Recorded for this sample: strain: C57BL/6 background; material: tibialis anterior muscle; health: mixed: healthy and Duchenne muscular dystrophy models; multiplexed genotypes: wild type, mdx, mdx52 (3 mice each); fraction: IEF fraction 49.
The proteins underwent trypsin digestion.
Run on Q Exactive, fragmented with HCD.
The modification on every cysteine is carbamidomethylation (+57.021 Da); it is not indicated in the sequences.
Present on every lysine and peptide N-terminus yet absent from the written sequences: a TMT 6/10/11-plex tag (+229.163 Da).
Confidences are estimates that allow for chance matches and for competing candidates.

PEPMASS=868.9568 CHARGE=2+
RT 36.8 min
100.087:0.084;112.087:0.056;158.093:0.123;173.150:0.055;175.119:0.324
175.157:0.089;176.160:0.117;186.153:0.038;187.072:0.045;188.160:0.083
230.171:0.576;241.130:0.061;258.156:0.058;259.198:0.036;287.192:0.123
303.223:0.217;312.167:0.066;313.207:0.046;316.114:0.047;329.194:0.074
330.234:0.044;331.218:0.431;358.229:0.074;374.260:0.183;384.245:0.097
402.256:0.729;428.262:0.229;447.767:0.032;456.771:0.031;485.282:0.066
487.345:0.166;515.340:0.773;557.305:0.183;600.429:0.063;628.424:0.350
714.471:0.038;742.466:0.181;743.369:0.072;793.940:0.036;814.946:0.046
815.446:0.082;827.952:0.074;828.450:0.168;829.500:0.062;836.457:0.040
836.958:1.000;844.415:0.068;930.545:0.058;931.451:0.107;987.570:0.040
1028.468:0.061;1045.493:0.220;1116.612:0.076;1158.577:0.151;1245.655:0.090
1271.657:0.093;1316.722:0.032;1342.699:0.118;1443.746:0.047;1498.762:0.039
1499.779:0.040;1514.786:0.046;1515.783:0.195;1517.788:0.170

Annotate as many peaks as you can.
m/z 836.958: precursor-64^2
m/z 515.340: b3
m/z 402.256: b2
m/z 230.171: tag ion
m/z 331.218: b1
m/z 628.424: b4
m/z 175.119: y1
m/z 428.262: y4-64
m/z 1045.493: y10-64
m/z 303.223: a1
m/z 374.260: a2
m/z 557.305: y5-64
m/z 742.466: b5
m/z 487.345: a3
m/z 1158.577: y11-64
m/z 158.093: y1-17
m/z 1342.699: y13-64
m/z 931.451: y9-64
m/z 384.245: b2-18
m/z 1271.657: y12-64
m/z 1245.655: b10
m/z 1116.612: b9
m/z 329.194: y3-64
m/z 743.369: y7-64
m/z 844.415: y8-64
m/z 600.429: a4
m/z 829.500: b6
m/z 258.156: y2-64
m/z 930.545: b7
m/z 112.087: imm(R-17)
m/z 316.114: int GEE
m/z 187.072: int GE
m/z 987.570: b8
m/z 714.471: a5

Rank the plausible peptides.
1) TALINSTGEEVAM[+15.9949]R (confident, 99%)

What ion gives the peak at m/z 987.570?
Identity of m/z 987.570: b8 - the first 8 residues (TALINSTG), charge 1+.

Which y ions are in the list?
y1.

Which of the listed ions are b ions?
b1, b2, b3, b4, b5, b6, b7, b8, b9 and b10.